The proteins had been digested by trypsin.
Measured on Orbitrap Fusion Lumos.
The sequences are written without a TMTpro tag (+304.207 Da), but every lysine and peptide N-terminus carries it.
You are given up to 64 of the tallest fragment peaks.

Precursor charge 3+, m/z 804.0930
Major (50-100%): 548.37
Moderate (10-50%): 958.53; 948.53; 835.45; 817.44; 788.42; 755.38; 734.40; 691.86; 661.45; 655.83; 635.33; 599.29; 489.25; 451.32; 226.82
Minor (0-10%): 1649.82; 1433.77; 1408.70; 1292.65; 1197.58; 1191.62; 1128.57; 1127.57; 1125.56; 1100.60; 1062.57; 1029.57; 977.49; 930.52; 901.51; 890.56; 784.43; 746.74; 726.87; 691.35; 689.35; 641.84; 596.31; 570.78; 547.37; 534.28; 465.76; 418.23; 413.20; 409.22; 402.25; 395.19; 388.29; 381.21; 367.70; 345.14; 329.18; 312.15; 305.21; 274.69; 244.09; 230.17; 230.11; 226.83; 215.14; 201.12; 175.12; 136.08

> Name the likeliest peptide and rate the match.
RANDTDYGLAAGIVTADLNR (confidence 0.99)

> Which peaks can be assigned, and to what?
489.25	b6^2
655.83	b9^2
599.29	b8^2
788.42	y7
755.38	b12^2
958.53	y9
402.25	y3
691.35	b10^2
1100.60	y11
1029.57	y10
689.35	y6
381.21	b4^2
726.87	b11^2
1197.58	b8
977.49	b6
570.78	b7^2
1433.77	y14
305.21	intact tag
175.12	y1
901.51	y8
136.08	imm Y
1292.65	b9-18
Probable co-eluting peptide: GGDTVTLNETDLTQIPK, 3+, precursor 804.11. Ions: y1 451.32, b3 534.28, y2 548.37, b4 635.33, y3 661.45, b5 734.40, b6 835.45, y5 890.56, b7 948.53, b8 1062.57, b9 1191.62